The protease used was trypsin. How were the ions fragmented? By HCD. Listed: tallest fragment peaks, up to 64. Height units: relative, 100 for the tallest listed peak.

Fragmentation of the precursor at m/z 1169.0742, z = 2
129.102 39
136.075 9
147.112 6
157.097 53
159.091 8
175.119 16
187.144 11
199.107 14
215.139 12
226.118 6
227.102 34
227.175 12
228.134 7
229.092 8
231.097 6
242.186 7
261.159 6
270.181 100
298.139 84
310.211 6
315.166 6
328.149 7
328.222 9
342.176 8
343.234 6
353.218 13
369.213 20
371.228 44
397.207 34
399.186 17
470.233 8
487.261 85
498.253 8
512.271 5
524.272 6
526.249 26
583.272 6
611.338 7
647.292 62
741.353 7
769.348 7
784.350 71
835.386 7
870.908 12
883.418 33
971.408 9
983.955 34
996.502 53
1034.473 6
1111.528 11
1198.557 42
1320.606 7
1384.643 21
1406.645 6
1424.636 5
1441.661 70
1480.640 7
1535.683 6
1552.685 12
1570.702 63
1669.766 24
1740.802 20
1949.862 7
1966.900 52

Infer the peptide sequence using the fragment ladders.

Precursor neutral mass is 2336.134 Da (m/z 1169.0742, charge state 2+).

y ions read from the C-terminal end; the starting point is water plus a proton (19.018):
y1 175.119: +156.101 = R
y(n) 487.261: +312.142 = unidentified residues
y(n) 647.292: +160.031 = C(+57.02)
y(n) 784.350: +137.058 = H
y(n) 883.418: +99.068 = V
y(n) 996.502: +113.084 = L/I
y(n) 1111.528: +115.026 = D
y(n) 1198.557: +87.029 = S
y(n) 1384.643: +186.086 = W
y(n) 1441.661: +57.018 = G
y(n) 1570.702: +129.041 = E
y(n) 1669.766: +99.064 = V
y(n) 1740.802: +71.036 = A
y(n) 1966.900: +226.098 = possibly E + P
Delta (MH+ - last y): 370.24 = unidentified residues

b ladder as read from the N-terminus, with a proton (1.007) as the base:
b(n) 157.097: +156.090 = possibly R, or G + V
b(n) 270.181: +113.084 = L/I
b(n) 371.228: +101.047 = T

Combined: <156.090>LT<226.098>AVEGWSDLVHC[+57.0215]<312.142>R. These steps give only the mass of each gap. Each L may be isoleucine.

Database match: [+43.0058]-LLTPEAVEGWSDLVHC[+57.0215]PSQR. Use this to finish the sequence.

- [+43.0058]-L: calculated 156.090, observed 156.090
- PE: calculated 226.095, observed 226.098
- PSQ: calculated 312.143, observed 312.142
The peptide's calculated mass is 2336.122 Da.

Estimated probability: 0.99
Explained peaks:
270.181: b2
487.261: y4
298.139: internal PEA
784.350: y6
1441.661: y12
1570.702: y13
647.292: y5
157.097: b1
996.502: y8
1966.900: y17
371.228: b3
1198.557: y10
129.102: a1
227.102: internal PE
397.207: internal PEAV
983.955: y17^2
883.418: y7
526.249: internal PEAVE
1669.766: y14
1384.643: y11
1740.802: y15
399.186: internal TPEA
175.119: y1
199.107: internal TP
353.218: b3-H2O
870.908: y15^2
1552.685: y13-H2O
215.139: internal LT
187.144: internal LT-CO
1111.528: y9
159.091: immonium W
470.233: y4-NH3
328.149: internal TPE
1949.862: y17-NH3
835.386: y14^2
242.186: a2
583.272: internal PEAVEG
343.234: a3
1034.473: y18^2
1424.636: y12-NH3